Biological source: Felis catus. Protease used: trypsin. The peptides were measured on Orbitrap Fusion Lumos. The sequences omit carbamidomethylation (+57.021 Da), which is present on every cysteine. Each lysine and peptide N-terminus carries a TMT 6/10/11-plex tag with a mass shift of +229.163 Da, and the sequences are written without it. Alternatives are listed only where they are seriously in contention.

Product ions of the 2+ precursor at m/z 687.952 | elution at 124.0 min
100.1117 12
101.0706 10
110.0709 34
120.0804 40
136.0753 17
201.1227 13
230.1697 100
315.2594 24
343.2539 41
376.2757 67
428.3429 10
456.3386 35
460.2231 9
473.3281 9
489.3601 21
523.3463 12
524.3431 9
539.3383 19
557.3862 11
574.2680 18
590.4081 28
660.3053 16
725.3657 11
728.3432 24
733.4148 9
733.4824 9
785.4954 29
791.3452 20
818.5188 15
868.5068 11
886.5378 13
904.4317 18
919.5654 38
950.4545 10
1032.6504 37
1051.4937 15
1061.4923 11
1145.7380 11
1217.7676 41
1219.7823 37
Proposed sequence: LLTEVTLK
Reliability: firm, 99%
Modifications: only the fixed ones; Chemical formula: C58[13C]8H117N11[15N]2O17; Calculated mass: 1373.8899 Da; Share of listed intensity explained: 53%; Backbone bonds with an ion: 6 of 7; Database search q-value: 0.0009; Protein match: Phenylalanine--tRNA ligase alpha subunit (FARSA, A0ABI8ARW3); Protein positions: 164-171; Observed mass: 1373.889 Da; Order not fixed by the main ion series: E4-V5
Fragment assignments: 201.1227 int. VT; 230.1697 tag ion; 315.2594 a1; 343.2539 b1; 376.2757 y1; 428.3429 a2; 456.3386 b2; 489.3601 y2; 557.3862 b3; 590.4081 y3; 785.4954 b5; 818.5188 y5; 886.5378 b6; 919.5654 y6; 1032.6504 y7